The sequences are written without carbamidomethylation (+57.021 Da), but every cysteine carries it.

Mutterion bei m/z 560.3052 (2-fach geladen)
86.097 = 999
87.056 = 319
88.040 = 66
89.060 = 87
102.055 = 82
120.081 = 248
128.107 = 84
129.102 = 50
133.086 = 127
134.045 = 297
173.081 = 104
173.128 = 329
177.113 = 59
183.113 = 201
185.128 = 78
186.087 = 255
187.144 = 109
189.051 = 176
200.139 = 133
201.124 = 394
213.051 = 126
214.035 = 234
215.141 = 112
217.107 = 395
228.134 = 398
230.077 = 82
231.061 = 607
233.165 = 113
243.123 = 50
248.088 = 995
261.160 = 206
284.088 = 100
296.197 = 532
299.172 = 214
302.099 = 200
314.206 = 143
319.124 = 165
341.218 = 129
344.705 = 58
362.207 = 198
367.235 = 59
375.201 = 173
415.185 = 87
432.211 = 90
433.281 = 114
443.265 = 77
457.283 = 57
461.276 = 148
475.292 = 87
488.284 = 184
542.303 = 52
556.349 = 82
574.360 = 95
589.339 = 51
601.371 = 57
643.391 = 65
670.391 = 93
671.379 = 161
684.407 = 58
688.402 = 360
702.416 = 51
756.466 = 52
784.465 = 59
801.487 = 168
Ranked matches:
  VTLFLNLAND - 99%
Mods: none; Elemental formula: C51H82N12O16; Intensity explained: 81%; Bond coverage: 8 of 9; Observed mass: 1118.596 Da
Peak identities:
86.097 = 999 = L/I immonium
87.056 = 319 = N immonium
88.040 = 66 = D immonium
89.060 = 87 = n/a
102.055 = 82 = n/a
120.081 = 248 = F immonium
128.107 = 84 = n/a
129.102 = 50 = n/a
133.086 = 127 = n/a
134.045 = 297 = y1
173.081 = 104 = n/a
173.128 = 329 = a2
177.113 = 59 = n/a
183.113 = 201 = b2-H2O
185.128 = 78 = LA internal
186.087 = 255 = AN internal
187.144 = 109 = TL-CO internal
189.051 = 176 = n/a
200.139 = 133 = LN-CO internal
201.124 = 394 = b2
213.051 = 126 = n/a
214.035 = 234 = n/a
215.141 = 112 = TL internal
217.107 = 395 = n/a
228.134 = 398 = LN internal
230.077 = 82 = y2-H2O
231.061 = 607 = y2-NH3
233.165 = 113 = LF-CO internal
243.123 = 50 = n/a
248.088 = 995 = y2
261.160 = 206 = LF internal
284.088 = 100 = n/a
296.197 = 532 = b3-H2O
299.172 = 214 = NLA internal
302.099 = 200 = y3-NH3
314.206 = 143 = b3
319.124 = 165 = y3
341.218 = 129 = LNL internal
344.705 = 58 = n/a
362.207 = 198 = TLF internal
367.235 = 59 = n/a
375.201 = 173 = FLN internal
415.185 = 87 = y4-NH3
432.211 = 90 = y4
433.281 = 114 = a4
443.265 = 77 = b4-H2O
457.283 = 57 = n/a
461.276 = 148 = b4
475.292 = 87 = TLFL internal
488.284 = 184 = LFLN internal
542.303 = 52 = n/a
556.349 = 82 = b5-H2O
574.360 = 95 = b5
589.339 = 51 = n/a
601.371 = 57 = n/a
643.391 = 65 = n/a
670.391 = 93 = b6-H2O
671.379 = 161 = b6-NH3
684.407 = 58 = n/a
688.402 = 360 = b6
702.416 = 51 = n/a
756.466 = 52 = n/a
784.465 = 59 = b7-NH3
801.487 = 168 = b7

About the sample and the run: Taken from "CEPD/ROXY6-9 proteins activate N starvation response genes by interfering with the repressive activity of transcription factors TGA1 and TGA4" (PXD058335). The sample analysed here came from Arabidopsis thaliana. Roots labeled with 150 µM biotin for 1 h; streptavidin bead enrichment of biotinylated proteins, SDS-PAGE in-gel trypsin digest, C18 StageTip cleanup; nanoLC-MS/MS on Q Exactive HF, DDA top10 HCD. The sample: strain: Col-0; material: root; treatment: biotin 150 µM, 1 h; extract: streptavidin pull-down of biotinylated proteins. The protease here was trypsin. Acquisition instrument: Q Exactive HF. Fragments with a clear isotope pattern were recalculated as singly charged ions.